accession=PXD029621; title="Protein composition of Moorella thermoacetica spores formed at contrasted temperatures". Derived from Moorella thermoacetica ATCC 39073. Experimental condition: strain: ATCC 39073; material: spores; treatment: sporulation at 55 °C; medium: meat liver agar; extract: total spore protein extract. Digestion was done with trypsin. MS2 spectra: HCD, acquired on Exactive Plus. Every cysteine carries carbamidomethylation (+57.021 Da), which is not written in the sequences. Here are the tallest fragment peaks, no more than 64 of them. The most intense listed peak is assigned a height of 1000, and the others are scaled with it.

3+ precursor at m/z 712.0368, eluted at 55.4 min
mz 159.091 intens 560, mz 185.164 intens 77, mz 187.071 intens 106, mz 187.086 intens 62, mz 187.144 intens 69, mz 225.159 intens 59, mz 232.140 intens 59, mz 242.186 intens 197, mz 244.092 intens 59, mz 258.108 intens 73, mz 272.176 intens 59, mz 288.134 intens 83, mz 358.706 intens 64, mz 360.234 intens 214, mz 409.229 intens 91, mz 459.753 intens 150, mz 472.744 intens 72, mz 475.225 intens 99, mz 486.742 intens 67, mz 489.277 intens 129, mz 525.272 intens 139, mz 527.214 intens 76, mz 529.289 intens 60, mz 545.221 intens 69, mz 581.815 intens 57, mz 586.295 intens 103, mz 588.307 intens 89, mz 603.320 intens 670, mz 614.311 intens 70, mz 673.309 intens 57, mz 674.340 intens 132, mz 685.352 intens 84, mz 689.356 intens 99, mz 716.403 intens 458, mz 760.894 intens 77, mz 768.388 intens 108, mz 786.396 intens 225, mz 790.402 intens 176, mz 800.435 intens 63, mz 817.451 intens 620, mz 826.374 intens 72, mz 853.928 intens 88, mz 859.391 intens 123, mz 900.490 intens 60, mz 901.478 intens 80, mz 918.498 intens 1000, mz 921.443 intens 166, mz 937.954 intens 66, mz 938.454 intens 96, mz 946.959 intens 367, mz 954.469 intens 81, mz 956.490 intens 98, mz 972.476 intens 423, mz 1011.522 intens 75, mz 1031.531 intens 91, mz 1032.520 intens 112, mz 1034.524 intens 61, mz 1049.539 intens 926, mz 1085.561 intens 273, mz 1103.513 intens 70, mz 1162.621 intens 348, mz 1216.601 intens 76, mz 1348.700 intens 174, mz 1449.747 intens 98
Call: LKGEGEATWLMTTINEGRK
Posterior probability: 99%
Alternatives: -
Elemental formula: C92H152N26O30S
Mass error: -0.1 ppm
Share of listed intensity explained: 83%
Backbone bonds with an ion: 14 of 18
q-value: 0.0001
Organism: Moorella thermoacetica
Residues the ladder does not order: G3-E4, G5-E6, G17-K19
Peak annotations: 159.091 W immonium, 187.071 int(GE), 225.159 b2-NH3, 242.186 b2, 244.092 int(NE), 258.108 int(GEA), 288.134 int(TW), 358.706 y6++, 360.234 y3, 409.229 y7++, 459.753 y8++, 486.742 b9++, 489.277 y4, 525.272 y9++, 581.815 y10++, 586.295 y5-NH3, 603.320 y5, 614.311 b6, 674.340 y18+++, 685.352 b7, 716.403 y6, 760.894 y13++, 768.388 b8-H2O, 786.396 b8, 817.451 y7, 853.928 y15++, 900.490 y8-H2O, 901.478 y8-NH3, 918.498 y8, 937.954 y17-H2O++, 938.454 y17-NH3++, 946.959 y17++, 954.469 b9-H2O, 972.476 b9, 1031.531 y9-H2O, 1032.520 y9-NH3, 1049.539 y9, 1085.561 b10, 1162.621 y10, 1216.601 b11, 1348.700 y11, 1449.747 y12